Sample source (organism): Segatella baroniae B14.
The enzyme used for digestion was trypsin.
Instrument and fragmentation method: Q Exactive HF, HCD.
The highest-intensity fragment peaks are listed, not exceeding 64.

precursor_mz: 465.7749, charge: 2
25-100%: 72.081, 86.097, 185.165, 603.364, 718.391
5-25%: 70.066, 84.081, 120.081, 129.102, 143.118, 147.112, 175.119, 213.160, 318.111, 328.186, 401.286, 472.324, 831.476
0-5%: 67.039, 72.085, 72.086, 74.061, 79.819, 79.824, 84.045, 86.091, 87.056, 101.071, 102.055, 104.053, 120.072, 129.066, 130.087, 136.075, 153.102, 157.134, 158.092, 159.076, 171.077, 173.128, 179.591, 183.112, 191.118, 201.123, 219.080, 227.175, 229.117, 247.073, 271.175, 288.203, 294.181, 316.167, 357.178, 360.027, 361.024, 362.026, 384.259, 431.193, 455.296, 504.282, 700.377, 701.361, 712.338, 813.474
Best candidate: VLDMALLR - 99%
PTMs: none | Chemical formula: C41H75N11O11S | Calculated mass: 929.5368 Da | Mass error: -1.7 ppm | Matched intensity: 83% | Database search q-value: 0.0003 | Taxon: Segatella baroniae | Neutral mass: 929.535 Da | Residues the ladder does not order: none
Peak annotations: y1+ (175.12); y2+ (288.20); y3+ (401.29); y4+ (472.32); y5+ (603.36); y6+ (718.39); y7+ (831.48); b2+ (213.16); b3+ (328.19); y1-NH3+ (158.09); y2-NH3+ (271.18); y3-NH3+ (384.26); y4-NH3+ (455.30); y6-H2O+ (700.38); y6-NH3+ (701.36); a2+ (185.17); internal LD-CO (201.12); internal DM-CO (219.08); internal LL (227.18); internal LD (229.12); internal DM (247.07); internal MAL (316.17); internal DMA (318.11); internal LDMA (431.19); immonium V (72.08); immonium L/I (86.10); immonium M (104.05)